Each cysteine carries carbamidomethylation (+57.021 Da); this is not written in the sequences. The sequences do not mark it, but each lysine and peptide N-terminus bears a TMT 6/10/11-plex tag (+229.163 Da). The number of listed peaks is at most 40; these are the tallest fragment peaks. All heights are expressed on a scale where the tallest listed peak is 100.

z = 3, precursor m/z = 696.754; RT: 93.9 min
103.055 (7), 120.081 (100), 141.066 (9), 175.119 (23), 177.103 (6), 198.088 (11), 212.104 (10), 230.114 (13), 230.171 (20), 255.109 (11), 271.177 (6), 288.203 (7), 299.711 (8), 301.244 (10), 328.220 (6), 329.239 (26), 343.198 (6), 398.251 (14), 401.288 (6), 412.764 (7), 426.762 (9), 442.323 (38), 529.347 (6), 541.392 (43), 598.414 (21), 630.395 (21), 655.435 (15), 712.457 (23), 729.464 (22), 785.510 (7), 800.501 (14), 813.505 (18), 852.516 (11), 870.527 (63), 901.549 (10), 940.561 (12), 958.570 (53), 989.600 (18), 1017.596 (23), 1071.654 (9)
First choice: VLVGGGTGFIGTAVTQLLR, almost certain
PTMs: only the fixed ones | Molecular formula: C92[13C]4H163N24[15N]O26 | Explained intensity: 88% | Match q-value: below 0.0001
Fragment annotation: F immonium 120.081 | y(1) 175.119 | int TQ-H2O 212.104 | int TQ 230.114 | tag ion 230.171 | y(2)-NH3 271.177 | y(2) 288.203 | a(1) 301.244 | b(1) 329.239 | int TQL 343.198 | y(3) 401.288 | b(2) 442.323 | y(4) 529.347 | b(3) 541.392 | b(4) 598.414 | y(5) 630.395 | b(5) 655.435 | b(6) 712.457 | y(6) 729.464 | a(7) 785.510 | y(7) 800.501 | b(7) 813.505 | b(8)-H2O 852.516 | b(8) 870.527 | y(8) 901.549 | y(9)-H2O 940.561 | y(9) 958.570 | a(9) 989.600 | b(9) 1017.596 | y(10) 1071.654

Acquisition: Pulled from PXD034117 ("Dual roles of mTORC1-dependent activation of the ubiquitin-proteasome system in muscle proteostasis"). This sample is of Mus musculus origin. The peptides result from digestion with trypsin. What were the spectra measured on? Q Exactive HF.